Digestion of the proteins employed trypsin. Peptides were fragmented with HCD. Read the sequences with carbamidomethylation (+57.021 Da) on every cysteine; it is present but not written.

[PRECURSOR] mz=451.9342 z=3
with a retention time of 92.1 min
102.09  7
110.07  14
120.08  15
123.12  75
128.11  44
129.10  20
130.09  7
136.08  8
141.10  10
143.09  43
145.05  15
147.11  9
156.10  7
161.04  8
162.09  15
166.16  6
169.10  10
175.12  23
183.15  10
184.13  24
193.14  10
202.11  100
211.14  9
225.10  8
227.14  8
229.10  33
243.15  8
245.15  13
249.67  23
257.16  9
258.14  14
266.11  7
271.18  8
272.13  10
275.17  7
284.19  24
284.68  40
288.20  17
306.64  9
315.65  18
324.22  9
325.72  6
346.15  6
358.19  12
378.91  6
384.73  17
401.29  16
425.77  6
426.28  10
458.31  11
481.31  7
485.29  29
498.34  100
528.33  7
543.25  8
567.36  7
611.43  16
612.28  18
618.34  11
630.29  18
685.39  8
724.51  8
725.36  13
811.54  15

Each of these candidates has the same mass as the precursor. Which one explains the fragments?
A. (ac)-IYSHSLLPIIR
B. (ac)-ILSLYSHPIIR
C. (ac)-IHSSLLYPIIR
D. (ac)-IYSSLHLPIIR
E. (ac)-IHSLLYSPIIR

(ac)-IYSHSLLPIIR, choice A.

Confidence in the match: good, 90%
Peaks accounted for: 110.07: H immonium; 128.11: a(1); 136.08: Y immonium; 156.10: b(1); 175.12: y(1); 249.67: y(4)^2; 271.18: y(2)-NH3; 272.13: b(4)^2; 288.20: y(2); 306.64: b(5)-H2O^2; 315.65: b(5)^2; 401.29: y(3); 481.31: y(4)-NH3; 498.34: y(4); 543.25: b(4); 611.43: y(5); 612.28: b(5)-H2O; 630.29: b(5); 724.51: y(6); 725.36: b(6)-H2O; 811.54: y(7)